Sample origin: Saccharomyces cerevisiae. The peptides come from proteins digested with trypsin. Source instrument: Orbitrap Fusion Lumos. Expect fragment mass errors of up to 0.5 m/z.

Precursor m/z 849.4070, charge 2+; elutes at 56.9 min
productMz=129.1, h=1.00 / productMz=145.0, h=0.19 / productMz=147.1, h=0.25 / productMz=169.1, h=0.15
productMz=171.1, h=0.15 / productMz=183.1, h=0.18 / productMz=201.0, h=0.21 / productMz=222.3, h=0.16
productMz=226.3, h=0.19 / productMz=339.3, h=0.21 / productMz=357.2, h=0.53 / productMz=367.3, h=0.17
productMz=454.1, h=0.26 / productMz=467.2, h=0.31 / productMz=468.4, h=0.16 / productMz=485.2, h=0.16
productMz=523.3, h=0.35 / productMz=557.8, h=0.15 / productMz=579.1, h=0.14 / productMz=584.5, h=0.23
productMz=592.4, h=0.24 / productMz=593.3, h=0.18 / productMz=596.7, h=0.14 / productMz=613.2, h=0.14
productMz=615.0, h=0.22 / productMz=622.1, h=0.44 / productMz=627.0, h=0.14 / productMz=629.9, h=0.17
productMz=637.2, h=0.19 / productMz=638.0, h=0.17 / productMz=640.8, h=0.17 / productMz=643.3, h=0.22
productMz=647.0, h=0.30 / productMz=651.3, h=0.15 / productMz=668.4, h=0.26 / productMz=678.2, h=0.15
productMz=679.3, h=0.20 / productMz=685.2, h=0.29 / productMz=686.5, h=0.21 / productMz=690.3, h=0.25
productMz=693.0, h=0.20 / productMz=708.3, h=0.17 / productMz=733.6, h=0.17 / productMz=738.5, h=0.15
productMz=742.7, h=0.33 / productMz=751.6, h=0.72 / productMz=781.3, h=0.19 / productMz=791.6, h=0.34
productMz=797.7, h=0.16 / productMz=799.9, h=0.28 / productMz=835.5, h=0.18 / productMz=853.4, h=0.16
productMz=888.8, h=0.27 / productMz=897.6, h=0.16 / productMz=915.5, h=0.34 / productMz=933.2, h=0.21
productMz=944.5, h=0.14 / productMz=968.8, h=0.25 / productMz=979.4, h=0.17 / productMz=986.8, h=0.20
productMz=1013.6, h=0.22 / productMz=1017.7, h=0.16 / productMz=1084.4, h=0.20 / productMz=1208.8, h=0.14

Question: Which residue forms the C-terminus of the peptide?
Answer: Lysine, written K.

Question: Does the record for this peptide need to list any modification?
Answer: Yes (phosphorylation on S9 and phosphorylation on S11).

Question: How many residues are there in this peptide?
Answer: 14 residues.

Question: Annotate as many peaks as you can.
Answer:
147.1 y1 +K
1013.6 y8
1084.4 y9 +A
485.2 b4
129.1 y1-H2O
523.3 y5-H3PO4
690.3 y6-H3PO4
915.5 y8-H3PO4
686.5 y12-H3PO4++
467.2 b4-H2O
668.4 b6-NH3
339.3 b3-H2O or y3-H2O
357.2 y3 or b3
622.1 b11-H3PO4++ or y11-H3PO4++

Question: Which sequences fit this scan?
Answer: EVKQEAPKS(+79.97)PS(+79.97)PLK
Confidence: very strong
Lower-ranked matches: none

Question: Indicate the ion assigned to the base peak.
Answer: m/z 129.1 is identified as y1-H2O, representing the last residue (K), charge 1+ after loss of water.

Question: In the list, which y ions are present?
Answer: y1, y8 and y9.

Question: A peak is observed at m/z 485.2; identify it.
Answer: m/z 485.2 is due to b4, that is, the first 4 residues (EVKQ), charge 1+.

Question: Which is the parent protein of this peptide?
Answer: Coronin-like protein (CRN1, Q06440), residues 446 to 459.